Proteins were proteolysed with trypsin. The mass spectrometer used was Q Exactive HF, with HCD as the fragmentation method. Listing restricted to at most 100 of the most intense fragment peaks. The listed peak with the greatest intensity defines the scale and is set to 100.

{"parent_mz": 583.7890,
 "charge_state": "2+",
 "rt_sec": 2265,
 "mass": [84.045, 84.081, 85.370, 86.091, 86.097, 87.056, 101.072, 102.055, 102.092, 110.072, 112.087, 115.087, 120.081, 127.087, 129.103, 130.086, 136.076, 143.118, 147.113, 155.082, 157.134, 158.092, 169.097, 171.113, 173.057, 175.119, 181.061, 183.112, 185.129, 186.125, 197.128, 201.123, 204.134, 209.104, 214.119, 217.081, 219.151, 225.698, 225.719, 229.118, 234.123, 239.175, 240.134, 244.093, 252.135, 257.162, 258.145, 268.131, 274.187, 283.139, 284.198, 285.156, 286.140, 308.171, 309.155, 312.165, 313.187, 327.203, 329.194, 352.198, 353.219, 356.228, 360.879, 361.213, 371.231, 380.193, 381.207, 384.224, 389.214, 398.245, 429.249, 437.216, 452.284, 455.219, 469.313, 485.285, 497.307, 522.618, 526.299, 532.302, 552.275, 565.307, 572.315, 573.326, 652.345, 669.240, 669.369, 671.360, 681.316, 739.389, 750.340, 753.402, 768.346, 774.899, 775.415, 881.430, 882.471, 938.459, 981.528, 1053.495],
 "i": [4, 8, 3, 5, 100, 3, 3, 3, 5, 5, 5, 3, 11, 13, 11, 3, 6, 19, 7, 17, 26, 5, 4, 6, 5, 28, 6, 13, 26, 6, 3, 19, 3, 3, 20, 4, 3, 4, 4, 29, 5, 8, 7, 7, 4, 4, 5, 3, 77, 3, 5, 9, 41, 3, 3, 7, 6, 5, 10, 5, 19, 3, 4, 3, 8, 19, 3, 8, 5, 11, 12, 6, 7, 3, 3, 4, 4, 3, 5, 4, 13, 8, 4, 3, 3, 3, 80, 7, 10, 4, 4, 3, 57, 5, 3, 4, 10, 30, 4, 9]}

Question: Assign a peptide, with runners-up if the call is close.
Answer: LDGLSEYDVR
Est. probability: 0.99

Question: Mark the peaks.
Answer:
175.119 y1
274.187 y2
389.214 y3
552.275 y4
681.316 y5
768.346 y6
881.430 y7
938.459 y8
1053.495 y9
229.118 b2
286.140 b3
158.092 y1-NH3
257.162 y2-NH3
750.340 y6-H2O
268.131 b3-H2O
201.123 a2
258.145 a3
143.118 int GL-CO
171.113 int GL
173.057 int DG
217.081 int SE
84.045 imm(E-H2O)
86.097 imm(L/I)
102.055 imm(E)
112.087 imm(R-NH3)
136.076 imm(Y)
Looks chimeric with: IAVNVPSGVPGR (2+), giving b2 185.129, b3 284.198, y3 329.194, y5 485.285, b5 497.307, y6 572.315, y7 669.369